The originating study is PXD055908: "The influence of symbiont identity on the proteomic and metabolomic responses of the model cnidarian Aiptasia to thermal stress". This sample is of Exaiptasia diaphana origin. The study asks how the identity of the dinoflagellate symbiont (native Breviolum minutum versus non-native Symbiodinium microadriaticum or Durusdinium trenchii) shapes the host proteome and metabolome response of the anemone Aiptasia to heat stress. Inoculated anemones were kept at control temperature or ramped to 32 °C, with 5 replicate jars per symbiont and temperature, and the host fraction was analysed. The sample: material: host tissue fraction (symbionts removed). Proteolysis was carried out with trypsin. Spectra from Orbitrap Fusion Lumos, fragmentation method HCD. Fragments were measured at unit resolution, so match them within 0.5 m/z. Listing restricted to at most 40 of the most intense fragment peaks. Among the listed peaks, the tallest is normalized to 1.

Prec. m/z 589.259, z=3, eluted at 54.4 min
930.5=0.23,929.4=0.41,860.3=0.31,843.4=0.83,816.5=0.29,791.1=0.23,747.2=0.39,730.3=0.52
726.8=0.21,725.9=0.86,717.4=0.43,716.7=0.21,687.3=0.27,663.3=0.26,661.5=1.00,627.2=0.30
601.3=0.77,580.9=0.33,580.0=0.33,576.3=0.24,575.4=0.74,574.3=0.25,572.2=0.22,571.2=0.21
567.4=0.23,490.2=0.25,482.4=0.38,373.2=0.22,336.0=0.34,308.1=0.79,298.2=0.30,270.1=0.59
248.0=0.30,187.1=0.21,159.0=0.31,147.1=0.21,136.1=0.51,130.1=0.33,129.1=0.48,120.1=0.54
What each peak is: 663.3 (y5), 482.4 (y8^2 +GDK), 575.4 (y9^2 +W), 661.5 (y11^2 +GD), 725.9 (y12^2 +E), 860.3 (b7), 298.2 (b2-18), 159.0 (W immonium)
Candidates: {"EWEGDWGDKSSQWR": 0.99}
Modified residues: none; Formula: C78H104N22O26; Monoisotopic mass: 1764.7492 Da; Explained intensity: 26%; Backbone bonds with an ion: 6 of 13; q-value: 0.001; Order not fixed by the main ion series: E1-W2, G4-D5, D8-K9, S10-R14